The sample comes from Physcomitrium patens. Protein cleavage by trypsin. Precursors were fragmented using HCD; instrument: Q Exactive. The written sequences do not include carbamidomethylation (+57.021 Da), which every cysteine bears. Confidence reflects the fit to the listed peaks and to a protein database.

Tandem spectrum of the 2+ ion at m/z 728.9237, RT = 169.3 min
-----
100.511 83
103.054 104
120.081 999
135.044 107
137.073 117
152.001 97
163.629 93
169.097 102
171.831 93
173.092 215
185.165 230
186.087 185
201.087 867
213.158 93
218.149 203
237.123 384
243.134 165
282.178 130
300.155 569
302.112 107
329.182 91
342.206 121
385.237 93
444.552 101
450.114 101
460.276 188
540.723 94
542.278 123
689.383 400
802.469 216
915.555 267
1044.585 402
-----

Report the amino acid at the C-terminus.
That is lysine (K).

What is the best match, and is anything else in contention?
AEVIELITQLEAK
Match probability: 90%

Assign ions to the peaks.
218.15 is y(2) | 460.28 is y(4) | 689.38 is y(6) | 802.47 is y(7) | 915.56 is y(8) | 1044.59 is y(9) | 201.09 is b(2) | 300.16 is b(3) | 542.28 is b(5) | 329.18 is y(3)-H2O | 173.09 is a(2) | 185.17 is internal VI-CO | 213.16 is internal VI | 243.13 is internal IE

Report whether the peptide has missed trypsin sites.
Missed cleavages: none.

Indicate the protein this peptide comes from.
Plastid lipid-associated protein/fibrillin conserved domain-containing protein (LOC112292054, A0A2K1JBW0), residues 180 to 192.

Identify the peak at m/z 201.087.
The ion b(2) gives the peak at m/z 201.087; it corresponds to the first 2 residues (AE), charge 1+.